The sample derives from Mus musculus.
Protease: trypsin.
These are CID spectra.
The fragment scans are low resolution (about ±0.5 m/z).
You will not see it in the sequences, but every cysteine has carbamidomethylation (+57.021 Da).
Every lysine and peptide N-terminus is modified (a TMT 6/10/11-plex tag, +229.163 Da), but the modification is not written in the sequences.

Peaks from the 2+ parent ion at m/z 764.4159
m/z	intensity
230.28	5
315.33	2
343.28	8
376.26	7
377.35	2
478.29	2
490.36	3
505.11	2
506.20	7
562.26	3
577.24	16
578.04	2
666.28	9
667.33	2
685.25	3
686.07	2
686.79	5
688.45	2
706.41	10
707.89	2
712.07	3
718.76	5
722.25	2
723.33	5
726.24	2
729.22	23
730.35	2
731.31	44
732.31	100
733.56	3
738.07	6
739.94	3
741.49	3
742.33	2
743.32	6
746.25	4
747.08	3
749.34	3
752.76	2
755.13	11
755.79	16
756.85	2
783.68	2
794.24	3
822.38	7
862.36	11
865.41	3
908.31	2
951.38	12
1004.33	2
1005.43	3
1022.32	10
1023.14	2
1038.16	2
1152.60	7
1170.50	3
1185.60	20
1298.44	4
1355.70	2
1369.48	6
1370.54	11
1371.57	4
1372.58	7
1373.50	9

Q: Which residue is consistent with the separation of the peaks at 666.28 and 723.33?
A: The gap comes to 57.05. The residue that fits is glycine (G), residue mass 57.02.

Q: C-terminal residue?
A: It is lysine (K).

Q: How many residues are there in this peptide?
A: 9 residues.

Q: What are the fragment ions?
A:
y1 +K: 376.26
y2 +N: 490.36
y3 +S: 577.24
y4 +E: 706.41
y6 +GV: 862.36
y7 +C: 1022.32
y8 +Y: 1185.60
b1 +L: 343.28
b2 +Y: 506.20
b3 +C: 666.28
b4 +G: 723.33
b5 +V: 822.38
b6 +E: 951.38
b8 +SN: 1152.60
y4-H2O: 688.45
y7-H2O: 1004.33
y7-NH3: 1005.43
a1: 315.33
a2: 478.29
precursor-H2O^2+: 755.13
y1 M+1: 377.35
y3 M+1: 578.04
b3 M+1: 667.33
y7 M+1: 1023.14

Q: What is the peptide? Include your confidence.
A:
  LYCGVESNK - 99%

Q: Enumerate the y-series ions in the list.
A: y1, y2, y3, y4, y6, y7 and y8.